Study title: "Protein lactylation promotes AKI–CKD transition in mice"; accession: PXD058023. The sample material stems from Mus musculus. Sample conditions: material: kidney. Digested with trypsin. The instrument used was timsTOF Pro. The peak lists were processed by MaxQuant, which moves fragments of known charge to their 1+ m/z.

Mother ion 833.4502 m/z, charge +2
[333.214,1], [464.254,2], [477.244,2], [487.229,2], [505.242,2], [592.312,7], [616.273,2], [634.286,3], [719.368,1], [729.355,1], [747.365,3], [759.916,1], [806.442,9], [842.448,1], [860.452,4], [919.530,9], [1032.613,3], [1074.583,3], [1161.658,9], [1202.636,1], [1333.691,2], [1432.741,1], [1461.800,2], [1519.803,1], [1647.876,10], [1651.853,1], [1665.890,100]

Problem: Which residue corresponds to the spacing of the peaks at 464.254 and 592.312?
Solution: A difference of 128.058 is observed; it matches glutamine (Q), residue mass 128.059.

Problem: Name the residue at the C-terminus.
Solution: Residue: lysine (K).

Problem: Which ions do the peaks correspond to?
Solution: [(333.214, "y3"), (464.254, "y4"), (592.312, "y5"), (806.442, "y6"), (919.530, "y7"), (1032.613, "y8"), (1161.658, "y9"), (1461.800, "y13"), (759.916, "y14^2"), (505.242, "b6"), (634.286, "b7"), (747.365, "b8"), (860.452, "b9"), (1074.583, "b10"), (1202.636, "b11"), (1333.691, "b12"), (1432.741, "b13"), (487.229, "b6-H2O"), (616.273, "b7-H2O"), (729.355, "b8-H2O"), (842.448, "b9-H2O"), (477.244, "a6"), (719.368, "a8"), (1665.890, "parent")]

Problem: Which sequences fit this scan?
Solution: FGGGSVELLK[hydroxyisobutyryl]QMVSK
Assignment confidence: fairly confident

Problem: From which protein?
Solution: Trifunctional enzyme subunit alpha, mitochondrial (Hadha, Q8BMS1), residues 611 to 625.

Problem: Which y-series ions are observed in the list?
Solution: y3, y4, y5, y6, y7, y8, y9, y13 and y14.

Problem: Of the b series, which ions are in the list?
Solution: b6, b7, b8, b9, b10, b11, b12 and b13.